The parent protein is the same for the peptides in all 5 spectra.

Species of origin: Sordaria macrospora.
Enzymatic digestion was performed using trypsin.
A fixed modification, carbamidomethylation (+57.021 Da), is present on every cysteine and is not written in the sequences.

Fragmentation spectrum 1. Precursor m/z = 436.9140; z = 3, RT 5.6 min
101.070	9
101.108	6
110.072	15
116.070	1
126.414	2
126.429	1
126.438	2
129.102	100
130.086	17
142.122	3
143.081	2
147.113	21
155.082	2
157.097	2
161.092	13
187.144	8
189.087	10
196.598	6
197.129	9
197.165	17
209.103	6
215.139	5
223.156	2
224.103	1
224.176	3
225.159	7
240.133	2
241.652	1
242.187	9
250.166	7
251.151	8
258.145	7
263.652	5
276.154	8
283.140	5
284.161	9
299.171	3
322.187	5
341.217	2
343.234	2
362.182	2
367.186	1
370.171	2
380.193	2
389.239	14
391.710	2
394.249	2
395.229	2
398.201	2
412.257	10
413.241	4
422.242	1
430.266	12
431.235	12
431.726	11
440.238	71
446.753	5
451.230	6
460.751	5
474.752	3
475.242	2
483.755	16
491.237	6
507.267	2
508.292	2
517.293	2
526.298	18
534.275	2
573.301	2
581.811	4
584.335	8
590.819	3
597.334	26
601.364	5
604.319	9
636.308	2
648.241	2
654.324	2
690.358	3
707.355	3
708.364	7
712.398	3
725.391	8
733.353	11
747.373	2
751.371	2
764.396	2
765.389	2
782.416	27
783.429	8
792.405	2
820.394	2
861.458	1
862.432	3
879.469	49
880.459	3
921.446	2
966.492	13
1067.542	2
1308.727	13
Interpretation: KLTSPGQAHLEK
Match confidence: 0.99
Fragment annotation:
- 147.113: y1
- 276.154: y2
- 389.239: y3
- 526.298: y4
- 263.652: y4^2+
- 597.334: y5
- 299.171: y5^2+
- 725.391: y6
- 782.416: y7
- 391.710: y7^2+
- 879.469: y8
- 440.238: y8^2+
- 966.492: y9
- 483.755: y9^2+
- 1067.542: y10
- 534.275: y10^2+
- 590.819: y11^2+
- 242.187: b2
- 343.234: b3
- 430.266: b4
- 584.335: b6
- 712.398: b7
- 783.429: b8
- 460.751: b9^2+
- 517.293: b10^2+
- 581.811: b11^2+
- 129.102: y1-18
- 130.086: y1-17
- 258.145: y2-18
- 508.292: y4-18
- 708.364: y6-17
- 764.396: y7-18
- 765.389: y7-17
- 861.458: y8-18
- 862.432: y8-17
- 431.726: y8-17^2+
- 474.752: y9-18^2+
- 475.242: y9-17^2+
- 224.176: b2-18
- 225.159: b2-17
- 412.257: b4-18
- 413.241: b4-17
- 284.161: b6-17^2+
- 573.301: b11-17^2+
- 101.108: a1
- 431.235: precursor-17^3+
- 1308.727: precursor
- 155.082: int(PG)
- 161.092: int(TS-28)
- 187.144: int(LT-28)
- 189.087: int(TS)
- 197.129: int(LT-18)
- 209.103: int(AH)
- 215.139: int(LT)
- 223.156: int(HL-28)
- 251.151: int(HL)
- 283.140: int(PGQ)
- 322.187: int(AHL)
- 362.182: int(HLE-18)
- 370.171: int(SPGQ)
- 380.193: int(HLE)
- 451.230: int(AHLE)
- 491.237: int(PGQAH)
- 604.319: int(PGQAHL)
- 101.070: immonium Q
- 110.072: immonium H

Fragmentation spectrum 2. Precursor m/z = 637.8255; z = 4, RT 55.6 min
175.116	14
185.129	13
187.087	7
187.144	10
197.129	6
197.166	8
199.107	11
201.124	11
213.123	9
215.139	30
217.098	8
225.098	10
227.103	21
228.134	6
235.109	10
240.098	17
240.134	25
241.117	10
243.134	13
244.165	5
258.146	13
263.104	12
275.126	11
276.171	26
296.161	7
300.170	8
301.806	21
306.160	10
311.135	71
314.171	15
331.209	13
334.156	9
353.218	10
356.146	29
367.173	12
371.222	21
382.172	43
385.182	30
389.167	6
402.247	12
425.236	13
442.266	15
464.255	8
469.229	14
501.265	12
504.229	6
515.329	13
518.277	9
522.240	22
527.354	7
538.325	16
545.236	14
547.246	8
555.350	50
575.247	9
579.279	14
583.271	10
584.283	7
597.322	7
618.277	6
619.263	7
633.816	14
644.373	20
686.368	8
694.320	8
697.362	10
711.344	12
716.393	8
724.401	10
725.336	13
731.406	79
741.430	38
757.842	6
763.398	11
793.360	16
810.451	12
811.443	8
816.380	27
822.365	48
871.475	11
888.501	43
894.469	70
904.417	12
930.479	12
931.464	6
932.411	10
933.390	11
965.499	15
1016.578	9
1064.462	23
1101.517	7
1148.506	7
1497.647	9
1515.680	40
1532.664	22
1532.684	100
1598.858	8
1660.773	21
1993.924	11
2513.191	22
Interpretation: KEIALWFKPEELNQWNHHSAA
Match confidence: 0.99
Fragment annotation:
- 385.182: y4
- 522.240: y5
- 822.365: y7
- 1064.462: y9
- 1532.684: y13
- 1660.773: y14
- 904.417: y15^2+
- 1993.924: y16
- 258.146: b2
- 442.266: b4
- 555.350: b5
- 741.430: b6
- 888.501: b7
- 1016.578: b8
- 686.368: b11^2+
- 1598.858: b13
- 367.173: y4-18
- 504.229: y5-18
- 618.277: y6-18
- 619.263: y6-17
- 932.411: y8-18
- 933.390: y8-17
- 757.842: y13-18^2+
- 240.134: b2-18
- 241.117: b2-17
- 353.218: b3-18
- 425.236: b4-17
- 213.123: b4-17^2+
- 538.325: b5-17
- 724.401: b6-17
- 871.475: b7-17
- 527.354: a5
- 296.161: int(EIA-18)
- 314.171: int(EIA)
- 356.146: int(PEE)
- 389.167: int(NHH)
- 469.229: int(PEEL)
- 518.277: int(ALWF)
- 575.247: int(WNHH)
- 583.271: int(PEELN)

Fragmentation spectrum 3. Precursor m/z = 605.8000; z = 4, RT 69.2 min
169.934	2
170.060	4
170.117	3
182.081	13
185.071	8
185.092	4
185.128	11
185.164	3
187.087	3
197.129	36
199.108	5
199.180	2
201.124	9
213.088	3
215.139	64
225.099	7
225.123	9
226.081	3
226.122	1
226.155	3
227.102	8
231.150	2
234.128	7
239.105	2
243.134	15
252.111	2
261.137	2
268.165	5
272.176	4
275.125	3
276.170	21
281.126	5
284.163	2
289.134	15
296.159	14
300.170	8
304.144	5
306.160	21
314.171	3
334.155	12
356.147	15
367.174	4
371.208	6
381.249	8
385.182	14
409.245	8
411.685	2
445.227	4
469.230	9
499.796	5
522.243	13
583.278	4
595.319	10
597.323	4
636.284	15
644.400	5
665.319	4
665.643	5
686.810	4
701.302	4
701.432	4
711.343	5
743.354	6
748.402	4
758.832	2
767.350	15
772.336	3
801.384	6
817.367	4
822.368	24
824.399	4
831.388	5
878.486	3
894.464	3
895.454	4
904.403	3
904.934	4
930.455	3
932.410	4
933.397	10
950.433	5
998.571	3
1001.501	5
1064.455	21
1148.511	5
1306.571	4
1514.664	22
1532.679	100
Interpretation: EIALWFKPEELNQWNHHSAA
Match confidence: 0.99
Fragment annotation:
- 385.182: y4
- 522.243: y5
- 636.284: y6
- 822.368: y7
- 411.685: y7^2+
- 950.433: y8
- 1064.455: y9
- 1306.571: y11
- 1532.679: y13
- 665.319: y16^3+
- 243.134: b2
- 314.171: b3
- 367.174: y4-18
- 932.410: y8-18
- 933.397: y8-17
- 1514.664: y13-18
- 225.123: b2-18
- 296.159: b3-18
- 409.245: b4-18
- 595.319: b5-18
- 215.139: a2
- 185.128: int(IA)
- 199.108: int(PE-28)
- 225.099: int(HS)
- 226.155: int(KP)
- 227.102: int(PE)
- 252.111: int(NH)
- 272.176: int(LW-28)
- 275.125: int(HH)
- 276.170: int(FK)
- 300.170: int(LW)
- 306.160: int(WF-28)
- 334.155: int(WF)
- 356.147: int(PEE)
- 371.208: int(ALW)
- 469.230: int(PEEL)

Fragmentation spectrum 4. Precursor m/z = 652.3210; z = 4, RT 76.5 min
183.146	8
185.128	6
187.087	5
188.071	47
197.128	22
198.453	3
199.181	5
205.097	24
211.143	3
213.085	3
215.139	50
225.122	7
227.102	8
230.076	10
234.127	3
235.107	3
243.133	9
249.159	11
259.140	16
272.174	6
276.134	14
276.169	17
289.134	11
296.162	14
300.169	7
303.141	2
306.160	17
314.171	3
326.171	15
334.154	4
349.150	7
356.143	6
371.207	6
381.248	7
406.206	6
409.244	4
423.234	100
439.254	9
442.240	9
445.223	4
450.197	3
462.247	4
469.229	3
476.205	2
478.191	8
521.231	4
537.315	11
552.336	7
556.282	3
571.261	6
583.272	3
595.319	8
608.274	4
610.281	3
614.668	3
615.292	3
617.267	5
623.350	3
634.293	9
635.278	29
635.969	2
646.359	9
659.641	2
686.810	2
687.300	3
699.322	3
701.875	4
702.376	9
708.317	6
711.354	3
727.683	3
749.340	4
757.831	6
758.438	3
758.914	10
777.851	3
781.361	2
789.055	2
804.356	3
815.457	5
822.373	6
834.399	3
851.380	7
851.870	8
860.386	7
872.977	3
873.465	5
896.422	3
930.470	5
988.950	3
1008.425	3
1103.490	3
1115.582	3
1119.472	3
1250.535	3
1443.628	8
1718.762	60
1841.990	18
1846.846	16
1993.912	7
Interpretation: EIALWFKPEELNQWNHHSAAW
Match confidence: 0.99
Fragment annotation:
- 205.097: y1
- 276.134: y2
- 571.261: y5
- 708.317: y6
- 822.373: y7
- 1008.425: y8
- 1250.535: y10
- 1718.762: y14
- 1846.846: y15
- 1993.912: y16
- 243.133: b2
- 314.171: b3
- 187.087: y1-18
- 804.356: y7-18
- 1119.472: y9-17
- 617.267: y10-17^2+
- 851.380: y14-17^2+
- 988.950: y16-17^2+
- 225.122: b2-18
- 296.162: b3-18
- 409.244: b4-18
- 595.319: b5-18
- 215.139: a2
- 356.143: int(PEE)
- 371.207: int(ALW)
- 462.247: int(WFK)
- 469.229: int(PEEL)
- 583.272: int(PEELN)

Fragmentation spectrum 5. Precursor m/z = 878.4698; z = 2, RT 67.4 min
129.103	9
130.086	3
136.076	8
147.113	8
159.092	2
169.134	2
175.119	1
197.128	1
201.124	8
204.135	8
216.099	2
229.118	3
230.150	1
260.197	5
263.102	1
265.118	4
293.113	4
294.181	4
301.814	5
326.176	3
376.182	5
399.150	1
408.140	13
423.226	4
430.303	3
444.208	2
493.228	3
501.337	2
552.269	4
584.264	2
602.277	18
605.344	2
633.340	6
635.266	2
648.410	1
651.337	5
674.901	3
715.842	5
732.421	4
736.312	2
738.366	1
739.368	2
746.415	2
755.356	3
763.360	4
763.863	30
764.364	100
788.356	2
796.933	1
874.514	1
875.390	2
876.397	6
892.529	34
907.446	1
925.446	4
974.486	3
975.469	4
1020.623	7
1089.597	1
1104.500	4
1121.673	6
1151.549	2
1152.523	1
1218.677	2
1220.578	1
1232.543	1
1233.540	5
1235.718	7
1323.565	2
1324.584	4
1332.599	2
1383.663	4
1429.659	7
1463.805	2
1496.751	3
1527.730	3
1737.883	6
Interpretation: YEDLNTKPFFAGLIK
Match confidence: 0.99
Fragment annotation:
- 147.113: y1
- 260.197: y2
- 430.303: y4
- 501.337: y5
- 648.410: y6
- 892.529: y8
- 1020.623: y9
- 1121.673: y10
- 1235.718: y11
- 674.901: y12^2+
- 1463.805: y13
- 732.421: y13^2+
- 796.933: y14^2+
- 293.113: b2
- 408.140: b3
- 635.266: b5
- 736.312: b6
- 1383.663: b12
- 1496.751: b13
- 129.103: y1-18
- 130.086: y1-17
- 1218.677: y11-17
- 265.118: a2
- 444.208: int(DLNT)
- 633.340: int(PFFAGL)
- 136.076: immonium Y

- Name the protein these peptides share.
  Nucleoside diphosphate kinase (SMACR_04392, A0A8S8ZKY4).

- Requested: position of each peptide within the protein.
  KLTSPGQAHLEK (165-176), YEDLNTKPFFAGLIK (178-192), KEIALWFKPEELNQWNHHSAA (254-274), EIALWFKPEELNQWNHHSAA (255-274), EIALWFKPEELNQWNHHSAAW (255-275).

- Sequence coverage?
  18%, that is 49 of 278 residues.